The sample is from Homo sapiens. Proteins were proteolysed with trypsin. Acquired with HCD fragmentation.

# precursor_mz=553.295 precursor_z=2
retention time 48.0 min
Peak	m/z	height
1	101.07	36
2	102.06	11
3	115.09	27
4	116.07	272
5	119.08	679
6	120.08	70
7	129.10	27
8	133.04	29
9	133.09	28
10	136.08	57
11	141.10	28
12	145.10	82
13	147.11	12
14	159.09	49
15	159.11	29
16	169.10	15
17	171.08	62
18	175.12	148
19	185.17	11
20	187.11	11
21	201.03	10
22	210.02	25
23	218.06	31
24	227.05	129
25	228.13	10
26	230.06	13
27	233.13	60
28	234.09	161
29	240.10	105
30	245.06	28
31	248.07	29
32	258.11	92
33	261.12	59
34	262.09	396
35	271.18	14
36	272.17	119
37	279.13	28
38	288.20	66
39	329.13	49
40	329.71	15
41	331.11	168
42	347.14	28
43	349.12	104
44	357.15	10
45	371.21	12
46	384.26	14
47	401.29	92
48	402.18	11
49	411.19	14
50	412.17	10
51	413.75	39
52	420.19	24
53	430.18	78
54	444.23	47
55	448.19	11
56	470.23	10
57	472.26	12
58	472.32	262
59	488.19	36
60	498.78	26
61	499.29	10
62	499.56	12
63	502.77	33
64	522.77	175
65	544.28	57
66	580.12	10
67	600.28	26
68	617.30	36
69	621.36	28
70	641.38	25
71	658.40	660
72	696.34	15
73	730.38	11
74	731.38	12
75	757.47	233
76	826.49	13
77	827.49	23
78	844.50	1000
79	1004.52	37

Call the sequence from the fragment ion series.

The uncharged mass of the precursor at m/z 553.295 (2+) is 1104.575 Da.

Start at 19.018 (water plus a proton) and follow the y series from the C-terminus:
y1 175.12: +156.10 = R
y2 288.20: +113.08 = L/I
y3 401.29: +113.09 = L/I
y4 472.32: +71.03 = A
y5 658.40: +186.08 = W
y6 757.47: +99.07 = V
y7 844.50: +87.03 = S
What remains between the final y ion and the whole peptide (MH+)? 261.08 = maybe C(+57.02) + T, or M(+15.99) + N; order not shown

b ladder, read from the N-terminal end, beginning with a proton (1.007):
b2 262.09: +261.08 = maybe C(+57.02) + T, or M(+15.99) + N; order not shown
b3 349.12: +87.03 = S
b4 448.19: +99.07 = V

The steps fix (261.08 Da)SVWALLR, where a mass stands for residues that they leave open. I and L are not distinguished.

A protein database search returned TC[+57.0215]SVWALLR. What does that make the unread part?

261.08: TC[+57.0215], 261.078 by calculation
Peptide mass: 1104.575 Da (calculated).

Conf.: 0.99
Assignments: y1 (175.12), y2 (288.20), y3 (401.29), y4 (472.32), y5 (658.40), y5(2+) (329.71), y6 (757.47), y7 (844.50), y8(2+) (502.77), b2 (262.09), b3 (349.12), b4 (448.19), y2-17 (271.18), y3-17 (384.26), y5-17 (641.38), y7-18 (826.49), y7-18(2+) (413.75), b3-18 (331.11), b4-18 (430.18), a2 (234.09), a4 (420.19), internal-SV-28 (159.11), internal-SV-18 (169.10), internal-SV (187.11), internal-C[+57.0215]S-18 (230.06), internal-C[+57.0215]S (248.07), internal-C[+57.0215]SV-18 (329.13), internal-C[+57.0215]SV (347.14), internal-WAL (371.21), internal-SVWA (444.23), imm(C(cam)) (133.04), imm(W) (159.09)